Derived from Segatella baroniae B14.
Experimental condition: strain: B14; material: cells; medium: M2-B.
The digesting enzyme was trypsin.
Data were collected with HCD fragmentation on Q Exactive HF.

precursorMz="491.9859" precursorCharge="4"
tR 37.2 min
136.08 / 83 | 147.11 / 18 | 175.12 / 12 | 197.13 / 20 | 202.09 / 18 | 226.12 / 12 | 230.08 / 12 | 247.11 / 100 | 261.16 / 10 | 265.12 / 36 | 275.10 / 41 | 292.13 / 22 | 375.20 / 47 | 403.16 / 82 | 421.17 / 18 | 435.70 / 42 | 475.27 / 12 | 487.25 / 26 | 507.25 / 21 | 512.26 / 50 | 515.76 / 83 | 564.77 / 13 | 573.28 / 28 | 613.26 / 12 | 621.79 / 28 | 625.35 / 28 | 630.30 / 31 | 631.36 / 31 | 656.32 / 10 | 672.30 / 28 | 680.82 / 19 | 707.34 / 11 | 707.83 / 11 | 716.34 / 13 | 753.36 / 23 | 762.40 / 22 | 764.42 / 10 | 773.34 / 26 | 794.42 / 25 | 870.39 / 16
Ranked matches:
#1 EYQLATNDGPNHLHGGNK, 0.99
Modified residues: none
Mass error: +0.4 ppm
Explained intensity: 69%
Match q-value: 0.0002
Protein: Aldose 1-epimerase (PBR_2556, D8DYR1)
Position in protein: 103-120
Protein's organism: Segatella baroniae
Measured neutral mass: 1963.914 Da
Annotation: 136.08 (Imm-Y), 515.76 (y10^2), 403.16 (b3-H2O), 512.26 (y5), 375.20 (y4), 275.10 (b2-H2O), 265.12 (a2), 630.30 (y12^2), 625.35 (y6), 621.79 (y12-NH3^2), 672.30 (y13-NH3^2), 573.28 (y11^2), 487.25 (y9^2), 292.13 (int YQ), 762.40 (y7), 507.25 (y10-NH3^2), 680.82 (y13^2), 147.11 (y1), 421.17 (b3), 564.77 (y11-NH3^2), 716.34 (y14^2), 230.08 (int ND), 707.34 (y14-H2O^2), 707.83 (y14-NH3^2), 261.16 (y2), 656.32 (int PNHLHG)